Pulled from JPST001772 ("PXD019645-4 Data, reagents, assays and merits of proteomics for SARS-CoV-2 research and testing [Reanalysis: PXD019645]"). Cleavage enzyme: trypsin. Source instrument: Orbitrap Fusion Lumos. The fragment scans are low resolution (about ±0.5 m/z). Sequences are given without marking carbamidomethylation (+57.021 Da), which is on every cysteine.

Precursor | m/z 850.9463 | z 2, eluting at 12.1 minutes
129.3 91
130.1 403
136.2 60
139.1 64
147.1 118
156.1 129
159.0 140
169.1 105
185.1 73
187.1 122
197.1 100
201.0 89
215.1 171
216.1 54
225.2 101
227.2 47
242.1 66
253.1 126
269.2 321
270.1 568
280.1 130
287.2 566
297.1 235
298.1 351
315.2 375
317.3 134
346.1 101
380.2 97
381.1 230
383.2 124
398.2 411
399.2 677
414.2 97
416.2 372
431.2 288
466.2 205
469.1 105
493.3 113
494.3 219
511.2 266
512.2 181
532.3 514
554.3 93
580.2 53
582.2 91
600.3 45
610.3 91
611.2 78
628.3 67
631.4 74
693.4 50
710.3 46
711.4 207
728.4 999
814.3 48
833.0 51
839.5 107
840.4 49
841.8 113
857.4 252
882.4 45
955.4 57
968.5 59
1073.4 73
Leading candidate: QWTLVSEEPVTNGLK (prob. 0.99)
Calculated mass: 1699.8781 Da
Mass error: -0.0 ppm
Matched intensity: 64%
Bond coverage: 11 of 14
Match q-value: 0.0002
Residues the ladder does not order: Q1-W2, L4-V5, G13-L14
Ions assigned:
| m/z | ion |
|---|---|
| 728.4 | y(7)+ |
| 399.2 | b(3)-NH3+ |
| 287.2 | a(2)+ |
| 532.3 | y(5)+ |
| 398.2 | b(3)-H2O+ |
| 130.1 | y(1)-NH3+ |
| 315.2 | b(2)+ |
| 416.2 | b(3)+ |
| 298.1 | b(2)-NH3+ |
| 431.2 | y(4)+ |
| 511.2 | b(4)-H2O+ |
| 857.4 | y(8)+ |
| 297.1 | b(2)-H2O+ |
| 494.3 | y(9)++ |
| 711.4 | y(7)-NH3+ |
| 159.0 | immonium W |
| 317.3 | y(3)+ |
| 147.1 | y(1)+ |
| 841.8 | prec-H2O++ |
| 839.5 | y(8)-H2O+ |
| 414.2 | y(4)-NH3+ |
| 610.3 | b(5)-H2O+ |
| 631.4 | y(6)+ |
| 628.3 | b(5)+ |
| 242.1 | y(2)-H2O+ |
| 968.5 | y(9)-H2O+ |
| 955.4 | b(8)-H2O+ |
| 710.3 | y(7)-H2O+ |
| 600.3 | a(5)+ |